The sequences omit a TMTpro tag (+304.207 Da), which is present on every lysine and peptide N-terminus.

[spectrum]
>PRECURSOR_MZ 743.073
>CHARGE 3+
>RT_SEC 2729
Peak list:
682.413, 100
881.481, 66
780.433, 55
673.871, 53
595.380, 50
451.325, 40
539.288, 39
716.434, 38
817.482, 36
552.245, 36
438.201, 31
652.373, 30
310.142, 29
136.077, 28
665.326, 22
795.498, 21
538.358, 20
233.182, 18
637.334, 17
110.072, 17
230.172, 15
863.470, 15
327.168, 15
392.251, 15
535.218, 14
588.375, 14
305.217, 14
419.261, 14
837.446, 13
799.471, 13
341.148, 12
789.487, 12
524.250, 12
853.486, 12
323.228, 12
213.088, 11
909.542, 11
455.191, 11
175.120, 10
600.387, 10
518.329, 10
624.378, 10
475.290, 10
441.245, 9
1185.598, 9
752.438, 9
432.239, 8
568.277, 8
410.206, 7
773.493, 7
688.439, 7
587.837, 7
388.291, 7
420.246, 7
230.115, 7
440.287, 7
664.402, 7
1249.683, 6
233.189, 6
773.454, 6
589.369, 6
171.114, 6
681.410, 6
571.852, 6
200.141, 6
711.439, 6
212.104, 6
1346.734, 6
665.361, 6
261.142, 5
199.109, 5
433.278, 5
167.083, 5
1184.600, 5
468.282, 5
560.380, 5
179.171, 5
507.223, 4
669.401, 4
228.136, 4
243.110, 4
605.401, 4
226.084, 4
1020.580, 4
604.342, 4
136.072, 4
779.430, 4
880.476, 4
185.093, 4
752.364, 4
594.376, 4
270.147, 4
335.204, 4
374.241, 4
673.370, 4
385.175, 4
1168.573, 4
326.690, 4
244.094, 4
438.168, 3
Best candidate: SM[Oxidation]LQTPPDQNLSGSK [secure, 99%]
Mods: oxidation on M2
Chemical formula: C82[13C]14H161N21[15N]4O32S
Bonds covered: 12 of 14
Source protein: Serine/arginine repetitive matrix protein 2 (Srrm2, Q8BTI8)
Residues: 969-983
Peak identities: internal TP-CO = 171.114; internal PD-CO = 185.093; internal TP = 199.109; internal NL-CO = 200.141; internal QT-H2O = 212.104; internal PD = 213.088; internal NL = 228.136; internal QT = 230.115; internal QN = 243.110; internal DQ = 244.094; tag ion = 305.217; internal PPD = 310.142; internal QTP = 327.168; internal PDQ = 341.148; b1 = 392.251; internal PPDQ = 438.201; y1 = 451.325; internal PDQN = 455.191; b2-CH4SO = 475.290; y2 = 538.358; b2 = 539.288; internal PPDQN = 552.245; internal PDQNL = 568.277; b3-CH4SO = 588.375; y3 = 595.380; a3 = 624.378; b3 = 652.373; y4-H2O = 664.402; y10-NH3++ = 665.361; y10++ = 673.871; y4 = 682.413; b4-CH4SO = 716.434; a4 = 752.438; b4 = 780.433; y5 = 795.498; b5-CH4SO = 817.482; a5 = 853.486; b5-H2O = 863.470; b5 = 881.481; y6 = 909.542; y7-NH3 = 1020.580; y9 = 1249.683; y10 = 1346.734

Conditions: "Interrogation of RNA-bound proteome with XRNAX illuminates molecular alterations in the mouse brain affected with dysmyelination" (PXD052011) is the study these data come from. Source organism: Mus musculus. Conditions of this sample: material: whole brain. The digestion used trypsin. The fragmentation method was HCD, and the measurements were made on Q Exactive HF-X.